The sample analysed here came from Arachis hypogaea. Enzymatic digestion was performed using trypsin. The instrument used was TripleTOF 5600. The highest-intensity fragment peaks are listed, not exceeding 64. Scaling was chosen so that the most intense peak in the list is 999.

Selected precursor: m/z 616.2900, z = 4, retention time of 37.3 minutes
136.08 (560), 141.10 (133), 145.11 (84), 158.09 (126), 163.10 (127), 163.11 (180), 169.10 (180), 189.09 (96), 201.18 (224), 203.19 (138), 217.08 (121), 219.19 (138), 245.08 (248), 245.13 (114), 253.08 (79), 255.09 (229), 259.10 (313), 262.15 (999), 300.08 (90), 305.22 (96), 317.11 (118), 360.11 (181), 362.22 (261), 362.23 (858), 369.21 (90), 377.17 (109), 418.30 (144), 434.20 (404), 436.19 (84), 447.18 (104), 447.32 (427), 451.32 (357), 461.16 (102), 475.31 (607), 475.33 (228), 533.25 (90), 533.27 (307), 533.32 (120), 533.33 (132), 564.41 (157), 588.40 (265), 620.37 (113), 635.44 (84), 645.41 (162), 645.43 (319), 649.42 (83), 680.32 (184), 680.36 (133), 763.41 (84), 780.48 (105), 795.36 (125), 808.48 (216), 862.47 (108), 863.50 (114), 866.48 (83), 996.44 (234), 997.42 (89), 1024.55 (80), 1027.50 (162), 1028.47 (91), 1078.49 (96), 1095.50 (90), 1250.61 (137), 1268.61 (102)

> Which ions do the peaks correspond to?
262.15 (y2 +SR), 377.17 (y3 +D), 189.09 (y3(2+)), 434.20 (y4 +G), 533.27 (y5 +V), 680.32 (y6 +F), 795.36 (y7 +D), 996.44 (y9 +SN), 1095.50 (y10 +V), 362.23 (b1 +[+304.2054]-G), 475.31 (b2 +I), 588.40 (b3 +L), 645.43 (b4 +G), 808.48 (b5 +Y), 1024.55 (b7 +TD), 1268.61 (b9 +ED), 158.09 (y1-NH3), 245.13 (y2-NH3), 1078.49 (y10-NH3), 1250.61 (b9-H2O), 447.32 (a2), 217.08 (int TD), 245.08 (int DE), 136.08 (immonium Y)

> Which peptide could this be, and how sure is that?
#1 [+304.2054]-GILGYTDEDVVSNDFVGDSR 99%

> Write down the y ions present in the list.
y2, y3, y4, y5, y6, y7, y9 and y10.

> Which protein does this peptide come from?
Glyceraldehyde-3-phosphate dehydrogenase (Ahy_B08g090770, A0A444Y0K0), residues 279 to 298 (other genes whose proteins hold it: 1).

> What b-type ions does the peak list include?
b1, b2, b3, b4, b5, b7 and b9.

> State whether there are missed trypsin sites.
No, none.